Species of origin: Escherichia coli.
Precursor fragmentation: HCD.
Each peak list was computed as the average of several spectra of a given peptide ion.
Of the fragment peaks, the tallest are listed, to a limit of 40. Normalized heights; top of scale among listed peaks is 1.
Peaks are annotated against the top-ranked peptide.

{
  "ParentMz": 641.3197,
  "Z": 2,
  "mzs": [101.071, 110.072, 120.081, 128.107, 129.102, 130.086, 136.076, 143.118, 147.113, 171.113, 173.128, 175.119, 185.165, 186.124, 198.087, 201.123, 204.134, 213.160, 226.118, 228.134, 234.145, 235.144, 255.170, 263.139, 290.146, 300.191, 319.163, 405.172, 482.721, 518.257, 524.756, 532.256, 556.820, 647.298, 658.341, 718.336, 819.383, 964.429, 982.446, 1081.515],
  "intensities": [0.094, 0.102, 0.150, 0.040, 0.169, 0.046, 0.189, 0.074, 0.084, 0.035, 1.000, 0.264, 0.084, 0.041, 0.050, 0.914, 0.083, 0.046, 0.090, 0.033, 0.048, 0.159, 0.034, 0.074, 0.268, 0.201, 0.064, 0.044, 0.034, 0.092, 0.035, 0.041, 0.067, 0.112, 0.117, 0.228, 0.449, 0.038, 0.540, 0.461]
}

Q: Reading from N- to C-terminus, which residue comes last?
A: R = arginine.

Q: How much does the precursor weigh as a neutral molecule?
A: 1280.625 Da, found by subtracting 1.00728 from the m/z and multiplying the difference by 2.

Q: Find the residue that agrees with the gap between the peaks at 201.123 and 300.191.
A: The residue matching the gap of 99.068 is valine (V), residue mass 99.068.

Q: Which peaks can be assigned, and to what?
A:
173.128 a2
201.123 b2
982.446 y8
1081.515 y9
819.383 y7
290.146 y2
175.119 y1
718.336 y6
300.191 b3
136.076 imm(Y)
235.144 internal VY-28
647.298 y5
518.257 y4
263.139 internal VY
405.172 y3
532.256 y9-18^2+
964.429 y8-18
482.721 y8-18^2+

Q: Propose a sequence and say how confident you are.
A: TVVYTAEIDDR
Confidence: almost certain

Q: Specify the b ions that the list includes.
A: b2 and b3.

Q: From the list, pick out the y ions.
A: y1, y2, y3, y4, y5, y6, y7, y8 and y9.

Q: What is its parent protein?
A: Thymidine kinase (tdk, P23331), residues 33 to 43.

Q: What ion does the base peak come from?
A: You are looking at a2 at m/z 173.128, which corresponds to the first 2 residues (TV), charge 1+, minus CO.